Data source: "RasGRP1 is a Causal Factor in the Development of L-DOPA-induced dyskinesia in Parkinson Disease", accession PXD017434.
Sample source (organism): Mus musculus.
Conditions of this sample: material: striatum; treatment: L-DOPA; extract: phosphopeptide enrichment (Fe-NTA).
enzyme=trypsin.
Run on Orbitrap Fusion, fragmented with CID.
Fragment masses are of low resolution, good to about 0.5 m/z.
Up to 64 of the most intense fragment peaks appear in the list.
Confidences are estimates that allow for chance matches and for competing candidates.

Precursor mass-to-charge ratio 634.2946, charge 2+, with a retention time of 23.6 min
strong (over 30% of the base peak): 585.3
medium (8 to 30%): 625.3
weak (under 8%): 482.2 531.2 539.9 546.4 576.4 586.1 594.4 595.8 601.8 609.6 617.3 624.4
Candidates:
1) [TMT6plex]-SC[Carbamidomethyl]S[Phospho]AAGLHR: uncertain
2) [TMT6plex]-S[Phospho]C[Carbamidomethyl]SAAGLHR: uncertain
The peaks do not settle the modification site.
Protein: 5'-AMP-activated protein kinase catalytic subunit alpha-2 (Prkaa2, Q8BRK8); Location: 489-497
Peak annotations, assuming the first:
ion	m/z
b3-98	546.4
prec-98^2+	585.3
b4-98	617.3
y6	624.4
prec-18^2+	625.3